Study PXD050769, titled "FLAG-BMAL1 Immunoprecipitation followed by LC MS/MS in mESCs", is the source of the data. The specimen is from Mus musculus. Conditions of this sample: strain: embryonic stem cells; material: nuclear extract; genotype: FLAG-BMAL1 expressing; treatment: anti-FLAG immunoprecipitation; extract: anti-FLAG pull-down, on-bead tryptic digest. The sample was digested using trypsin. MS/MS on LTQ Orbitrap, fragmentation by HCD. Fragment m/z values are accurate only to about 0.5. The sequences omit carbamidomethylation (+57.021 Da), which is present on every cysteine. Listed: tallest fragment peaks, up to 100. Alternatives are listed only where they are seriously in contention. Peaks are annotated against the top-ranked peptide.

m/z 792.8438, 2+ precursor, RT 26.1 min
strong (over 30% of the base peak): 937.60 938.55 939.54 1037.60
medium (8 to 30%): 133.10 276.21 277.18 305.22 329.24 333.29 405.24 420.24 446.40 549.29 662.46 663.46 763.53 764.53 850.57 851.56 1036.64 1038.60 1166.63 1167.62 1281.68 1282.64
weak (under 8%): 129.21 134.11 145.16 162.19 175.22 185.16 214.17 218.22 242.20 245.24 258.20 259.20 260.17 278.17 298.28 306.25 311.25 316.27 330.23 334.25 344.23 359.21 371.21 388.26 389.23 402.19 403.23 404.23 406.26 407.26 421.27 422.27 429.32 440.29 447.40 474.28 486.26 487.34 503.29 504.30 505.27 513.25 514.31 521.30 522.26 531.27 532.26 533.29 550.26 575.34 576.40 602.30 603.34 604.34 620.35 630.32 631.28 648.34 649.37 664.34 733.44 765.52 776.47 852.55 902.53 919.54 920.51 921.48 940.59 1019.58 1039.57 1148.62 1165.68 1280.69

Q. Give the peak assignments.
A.
145.16 b2
175.22 y1
276.21 y2
305.22 b3
316.27 y3-NH3
333.29 y3
402.19 b4-H2O
420.24 b4
429.32 y4-NH3
446.40 y4
521.30 a5
531.27 b5-H2O
549.29 b5
575.34 y5
620.35 a6
630.32 b6-H2O
648.34 b6
662.46 y6
763.53 y7
850.57 y8
919.54 y9-H2O
920.51 y9-NH3
921.48 y9-NH3 iso1
937.60 y9
1019.58 y10-NH3
1036.64 y10
1148.62 y11-NH3
1165.68 y11
1280.69 y12
1281.68 a13

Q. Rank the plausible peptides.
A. SGCDEVSSTSELGTR
Reliability: very strong

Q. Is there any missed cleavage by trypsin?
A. No missed cleavages.